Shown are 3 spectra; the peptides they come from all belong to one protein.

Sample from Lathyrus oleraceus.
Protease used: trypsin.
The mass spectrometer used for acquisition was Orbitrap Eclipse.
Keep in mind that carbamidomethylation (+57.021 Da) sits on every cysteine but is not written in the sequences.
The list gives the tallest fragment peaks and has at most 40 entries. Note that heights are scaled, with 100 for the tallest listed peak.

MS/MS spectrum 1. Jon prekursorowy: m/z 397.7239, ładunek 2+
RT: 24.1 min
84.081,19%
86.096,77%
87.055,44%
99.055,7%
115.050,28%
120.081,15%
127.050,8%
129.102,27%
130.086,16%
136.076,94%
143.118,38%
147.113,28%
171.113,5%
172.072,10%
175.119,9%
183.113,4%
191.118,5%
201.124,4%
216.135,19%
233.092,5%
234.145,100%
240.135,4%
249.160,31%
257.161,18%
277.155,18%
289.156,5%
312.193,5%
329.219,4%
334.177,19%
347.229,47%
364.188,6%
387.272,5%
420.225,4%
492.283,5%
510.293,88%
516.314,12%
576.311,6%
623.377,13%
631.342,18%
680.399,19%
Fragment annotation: 147.113: y1, 234.145: y2, 347.229: y3, 510.293: y4, 623.377: y5, 312.193: y5^2, 680.399: y6, 115.050: b2, 172.072: b3, 129.102: y1-18, 130.086: y1-17, 216.135: y2-18, 329.219: y3-18, 492.283: y4-18, 87.055: a2, 143.118: int. GL-28, 171.113: int. GL, 183.113: int. LS-18, 201.124: int. LS, 249.160: int. LY-28, 277.155: int. LY, 334.177: int. GLY, 364.188: int. YLS, 84.081: imm. K-17, 86.096: imm. L/I, 136.076: imm. Y
Assignment: GGGLYLSK
Match probability: 99%

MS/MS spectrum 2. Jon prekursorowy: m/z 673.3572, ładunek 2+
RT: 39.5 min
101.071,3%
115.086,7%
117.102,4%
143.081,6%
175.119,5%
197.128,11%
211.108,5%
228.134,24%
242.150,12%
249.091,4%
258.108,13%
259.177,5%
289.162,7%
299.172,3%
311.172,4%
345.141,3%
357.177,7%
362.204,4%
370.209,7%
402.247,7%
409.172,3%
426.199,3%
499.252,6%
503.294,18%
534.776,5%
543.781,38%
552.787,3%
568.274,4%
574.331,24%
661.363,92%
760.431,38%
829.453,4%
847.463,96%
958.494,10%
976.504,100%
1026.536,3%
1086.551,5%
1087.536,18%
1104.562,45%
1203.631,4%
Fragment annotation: 175.119: y1, 289.162: y2, 402.247: y3, 503.294: y4, 574.331: y5, 661.363: y6, 760.431: y7, 847.463: y8, 976.504: y9, 1104.562: y10, 552.787: y10^2, 1203.631: y11, 143.081: b2, 242.150: b3, 370.209: b4, 499.252: b5, 829.453: y8-18, 958.494: y9-18, 1086.551: y10-18, 1087.536: y10-17, 543.781: y10-18^2, 568.274: b6-18, 115.086: a2, 228.134: int. VQ, 258.108: int. QE, 299.172: int. AVQ, 345.141: int. QES, 357.177: int. VQE, 101.071: imm. Q
Assignment: AAVQESVSATLNR
Match probability: 99%

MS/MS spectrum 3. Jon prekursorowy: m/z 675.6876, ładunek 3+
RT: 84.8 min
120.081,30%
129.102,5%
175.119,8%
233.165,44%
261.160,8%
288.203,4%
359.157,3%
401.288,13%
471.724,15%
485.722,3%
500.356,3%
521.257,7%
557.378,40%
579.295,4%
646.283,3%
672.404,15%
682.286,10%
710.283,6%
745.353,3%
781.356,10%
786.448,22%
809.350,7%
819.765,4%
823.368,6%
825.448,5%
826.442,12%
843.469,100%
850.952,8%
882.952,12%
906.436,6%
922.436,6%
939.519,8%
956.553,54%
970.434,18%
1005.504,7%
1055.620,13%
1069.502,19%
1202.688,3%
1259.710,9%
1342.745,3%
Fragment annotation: 175.119: y1, 288.203: y2, 401.288: y3, 500.356: y4, 557.378: y5, 672.404: y6, 786.448: y7, 843.469: y8, 956.553: y9, 1055.620: y10, 1202.688: y11, 1259.710: y12, 882.952: y16^2, 261.160: b2, 823.368: b7, 970.434: b8, 485.722: b8^2, 1069.502: b9, 826.442: y8-17, 939.519: y9-17, 1342.745: y13-64, 850.952: y16-64^2, 906.436: b8-64, 1005.504: b9-64, 233.165: a2, 359.157: int. DDK, 120.081: imm. F
Assignment: FIDDKM(ox)GFVLGNDGVLLR
Match probability: 99%

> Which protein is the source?
Photosynthesis system II assembly factor Ycf48/Hcf136-like domain-containing protein (KIW84_074030, A0A9D4ZY36, Pisum sativum).

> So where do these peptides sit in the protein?
AAVQESVSATLNR (212-224), GGGLYLSK (299-306), FIDDKMGFVLGNDGVLLR (374-391).

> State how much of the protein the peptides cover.
The coverage comes to 39 of 394 residues, or 10%.